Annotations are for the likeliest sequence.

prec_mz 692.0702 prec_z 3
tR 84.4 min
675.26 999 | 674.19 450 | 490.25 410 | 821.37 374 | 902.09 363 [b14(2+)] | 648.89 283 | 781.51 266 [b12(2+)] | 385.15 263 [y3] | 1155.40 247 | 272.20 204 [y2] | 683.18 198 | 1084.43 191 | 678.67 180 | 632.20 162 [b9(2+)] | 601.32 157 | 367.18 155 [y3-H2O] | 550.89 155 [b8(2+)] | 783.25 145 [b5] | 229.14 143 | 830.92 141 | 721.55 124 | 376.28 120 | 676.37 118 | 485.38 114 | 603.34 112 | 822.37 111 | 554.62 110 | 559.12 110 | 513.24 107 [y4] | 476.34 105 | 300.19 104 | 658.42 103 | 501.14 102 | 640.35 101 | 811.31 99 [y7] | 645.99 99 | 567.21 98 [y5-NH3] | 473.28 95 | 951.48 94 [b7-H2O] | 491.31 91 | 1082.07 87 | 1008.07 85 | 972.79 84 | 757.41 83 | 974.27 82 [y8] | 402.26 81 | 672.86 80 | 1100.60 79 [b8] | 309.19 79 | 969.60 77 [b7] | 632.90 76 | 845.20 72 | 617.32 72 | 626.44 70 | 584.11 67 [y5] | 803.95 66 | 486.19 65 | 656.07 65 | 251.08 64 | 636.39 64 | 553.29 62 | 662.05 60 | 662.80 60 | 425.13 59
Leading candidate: [TMT6plex]-ILDVLSVMYINAQLPR [highly likely]
Formula: C92[13C]4H161N22[15N]O25S | Calculated mass: 2073.1859 Da | Precursor mass error: +1.4 ppm | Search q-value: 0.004 | From protein: MTOR-associated protein MEAK7 (MEAK7, Q6P9B6) | Specificity: one end was not made by the enzyme

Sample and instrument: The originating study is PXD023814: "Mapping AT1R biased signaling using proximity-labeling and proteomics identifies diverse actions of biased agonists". The sample derives from Homo sapiens. Sample details: material: cells (streptavidin-enriched proximity-labeled proteins); genotype: doxycycline-inducible AT1R-APEX overexpression; extract: biotin-streptavidin enrichment; method: TMT multiplexed labeling, Orbitrap. Protein cleavage by trypsin. For these spectra the fragmentation method was CID. Fragments were measured at unit resolution, so match them within 0.5 m/z.